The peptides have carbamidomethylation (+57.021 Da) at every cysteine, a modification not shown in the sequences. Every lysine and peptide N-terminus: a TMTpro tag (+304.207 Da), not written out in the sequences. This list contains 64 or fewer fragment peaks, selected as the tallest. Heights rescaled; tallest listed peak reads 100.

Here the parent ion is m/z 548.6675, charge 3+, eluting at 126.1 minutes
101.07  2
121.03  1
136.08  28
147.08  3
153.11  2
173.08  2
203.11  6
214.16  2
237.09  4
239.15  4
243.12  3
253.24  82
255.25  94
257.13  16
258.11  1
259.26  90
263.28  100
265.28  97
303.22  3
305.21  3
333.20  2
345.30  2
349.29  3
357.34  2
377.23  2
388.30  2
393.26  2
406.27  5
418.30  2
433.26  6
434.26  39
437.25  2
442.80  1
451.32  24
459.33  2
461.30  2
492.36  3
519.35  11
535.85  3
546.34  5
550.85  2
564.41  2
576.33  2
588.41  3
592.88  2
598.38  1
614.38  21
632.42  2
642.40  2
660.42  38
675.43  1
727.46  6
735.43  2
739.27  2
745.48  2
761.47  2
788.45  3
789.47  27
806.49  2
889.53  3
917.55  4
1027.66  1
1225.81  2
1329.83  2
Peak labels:
* 136.08 = Y immonium
* 305.21 = intact tag
* 406.27 = a1
* 434.26 = b1
* 451.32 = y1
* 519.35 = a2
* 614.38 = y2
* 632.42 = a3
* 660.42 = b3
* 727.46 = y3
* 761.47 = a4
* 789.47 = b4
Candidates: {"EILEQLYK": 0.98}
Chemical formula: C64[13C]14H128N12[15N]4O21
Calculated monoisotopic mass: 1642.9791 Da
Precursor error: +1.0 ppm
Matched intensity: 26%
Bonds covered: 6 of 7
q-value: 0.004
Source protein: Adenosine deaminase (Ada, G3HLR7)
Residues: 342-349
Neutral mass: 1642.981 Da

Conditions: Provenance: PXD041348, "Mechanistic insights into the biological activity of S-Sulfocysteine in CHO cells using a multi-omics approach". Source organism: Cricetulus griseus. Proteolytic enzyme: trypsin. Source instrument: timsTOF Pro.